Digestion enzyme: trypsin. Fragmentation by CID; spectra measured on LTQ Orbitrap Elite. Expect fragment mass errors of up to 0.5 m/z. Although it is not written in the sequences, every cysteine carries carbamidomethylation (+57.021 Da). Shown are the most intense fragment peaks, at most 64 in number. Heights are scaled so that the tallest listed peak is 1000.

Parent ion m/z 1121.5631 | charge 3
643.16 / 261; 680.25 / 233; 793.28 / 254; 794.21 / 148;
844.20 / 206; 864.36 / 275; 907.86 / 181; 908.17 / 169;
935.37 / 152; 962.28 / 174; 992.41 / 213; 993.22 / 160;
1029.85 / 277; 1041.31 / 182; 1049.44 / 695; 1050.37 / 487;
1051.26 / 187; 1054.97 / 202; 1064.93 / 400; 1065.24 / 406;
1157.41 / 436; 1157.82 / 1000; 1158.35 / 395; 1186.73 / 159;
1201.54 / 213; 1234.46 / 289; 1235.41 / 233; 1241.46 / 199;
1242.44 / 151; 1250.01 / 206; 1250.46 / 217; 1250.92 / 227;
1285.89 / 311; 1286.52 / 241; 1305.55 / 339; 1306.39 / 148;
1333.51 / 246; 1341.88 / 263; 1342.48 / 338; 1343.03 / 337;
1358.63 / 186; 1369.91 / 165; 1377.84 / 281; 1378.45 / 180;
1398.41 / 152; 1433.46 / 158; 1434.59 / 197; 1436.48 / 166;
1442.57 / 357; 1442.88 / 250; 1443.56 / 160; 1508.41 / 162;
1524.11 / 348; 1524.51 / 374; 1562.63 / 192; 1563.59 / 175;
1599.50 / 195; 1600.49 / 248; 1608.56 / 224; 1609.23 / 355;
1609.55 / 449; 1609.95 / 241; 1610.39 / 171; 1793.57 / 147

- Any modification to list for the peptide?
  The answer is no.

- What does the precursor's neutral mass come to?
  Applying (m/z − 1.00728) × 3 yields 3361.667 Da.

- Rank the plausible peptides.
  NLFTGWKDPDLTELGIQEANAGGAALAEYGIK
How sure: 99%

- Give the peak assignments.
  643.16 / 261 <unknown>; 680.25 / 233 <y6>; 793.28 / 254 <y7>; 794.21 / 148 <y7 iso1>;
844.20 / 206 <unknown>; 864.36 / 275 <y8>; 907.86 / 181 <unknown>; 908.17 / 169 <unknown>;
935.37 / 152 <y9>; 962.28 / 174 <b8>; 992.41 / 213 <y10>; 993.22 / 160 <y10 iso1>;
1029.85 / 277 <unknown>; 1041.31 / 182 <b9-H2O>; 1049.44 / 695 <y11>; 1050.37 / 487 <y11 iso1>;
1051.26 / 187 <unknown>; 1054.97 / 202 <unknown>; 1064.93 / 400 <unknown>; 1065.24 / 406 <b19(2+)>;
1157.41 / 436 <unknown>; 1157.82 / 1000 <b21(2+)>; 1158.35 / 395 <unknown>; 1186.73 / 159 <unknown>;
1201.54 / 213 <y24(2+)>; 1234.46 / 289 <y13>; 1235.41 / 233 <y13 iso1>; 1241.46 / 199 <unknown>;
1242.44 / 151 <unknown>; 1250.01 / 206 <unknown>; 1250.46 / 217 <unknown>; 1250.92 / 227 <unknown>;
1285.89 / 311 <b25(2+)>; 1286.52 / 241 <unknown>; 1305.55 / 339 <y14>; 1306.39 / 148 <y14 iso1>;
1333.51 / 246 <unknown>; 1341.88 / 263 <unknown>; 1342.48 / 338 <b26(2+)>; 1343.03 / 337 <unknown>;
1358.63 / 186 <unknown>; 1369.91 / 165 <unknown>; 1377.84 / 281 <b27(2+)>; 1378.45 / 180 <unknown>;
1398.41 / 152 <unknown>; 1433.46 / 158 <unknown>; 1434.59 / 197 <y15>; 1436.48 / 166 <unknown>;
1442.57 / 357 <b28(2+)>; 1442.88 / 250 <unknown>; 1443.56 / 160 <unknown>; 1508.41 / 162 <unknown>;
1524.11 / 348 <b29(2+)>; 1524.51 / 374 <unknown>; 1562.63 / 192 <y16>; 1563.59 / 175 <y16 iso1>;
1599.50 / 195 <unknown>; 1600.49 / 248 <unknown>; 1608.56 / 224 <unknown>; 1609.23 / 355 <b31(2+)>;
1609.55 / 449 <unknown>; 1609.95 / 241 <unknown>; 1610.39 / 171 <unknown>; 1793.57 / 147 <unknown>

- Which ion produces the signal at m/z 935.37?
  The ion at m/z 935.37 is y9, corresponding to the last 9 residues (AALAEYGIK), charge 1+.

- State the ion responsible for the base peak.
  Peak at m/z 1157.82, assigned b21(2+): the first 21 residues (NLFTGWKDPDLTELGIQEANA), charge 2+.

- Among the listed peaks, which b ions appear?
  b8, b19, b21, b25, b26, b27, b28, b29 and b31.

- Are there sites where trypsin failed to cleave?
  It contains 1, located after K7.